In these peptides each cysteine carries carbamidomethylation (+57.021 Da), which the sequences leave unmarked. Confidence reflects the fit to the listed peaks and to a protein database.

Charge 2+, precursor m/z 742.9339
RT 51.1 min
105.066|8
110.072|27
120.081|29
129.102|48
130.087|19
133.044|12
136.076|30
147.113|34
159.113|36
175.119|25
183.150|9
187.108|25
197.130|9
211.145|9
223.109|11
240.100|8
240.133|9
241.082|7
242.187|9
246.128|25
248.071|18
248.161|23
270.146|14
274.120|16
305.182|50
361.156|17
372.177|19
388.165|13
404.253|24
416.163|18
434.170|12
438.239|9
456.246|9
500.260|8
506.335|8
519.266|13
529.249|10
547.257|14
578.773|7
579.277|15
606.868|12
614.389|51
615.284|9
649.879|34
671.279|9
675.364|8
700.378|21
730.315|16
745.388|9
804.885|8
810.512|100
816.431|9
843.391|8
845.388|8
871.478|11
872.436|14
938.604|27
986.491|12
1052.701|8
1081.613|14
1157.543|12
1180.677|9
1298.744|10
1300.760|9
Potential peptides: {"SVSCLKPVPIVGTK": 0.99}
PTMs: only the fixed ones | Molecular formula: C66H117N17O19S | Explained intensity: 58% | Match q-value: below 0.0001 | From protein: Saccharopine dehydrogenase-like oxidoreductase (Sccpdh, Q8R127) | Residues: 215-228 | Observed mass: 1483.853 Da
Annotation:
y1-H2O 129.10
y1-NH3 130.09
immonium C(cam) 133.04
y1 147.11
a2 159.11
PI-CO internal 183.15
b2 187.11
PV internal 197.13
PI internal 211.15
LK internal 242.19
SC internal 248.07
y2 248.16
y3 305.18
SCL internal 361.16
y4 404.25
b4-H2O 416.16
b4 434.17
PVPIV internal 506.34
b5-H2O 529.25
b5 547.26
y6 614.39
y12(2+) 649.88
y8 810.51
b8 871.48
y9 938.60
b10 1081.61
b11 1180.68
y12 1298.74

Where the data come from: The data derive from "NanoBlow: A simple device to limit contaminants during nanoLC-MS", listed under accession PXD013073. The sample was sourced from Mus musculus. Sample conditions: material: brain tryptic digest; dose: 100 ng peptide injected. Digestion protease: trypsin. Measured on Q Exactive (HCD).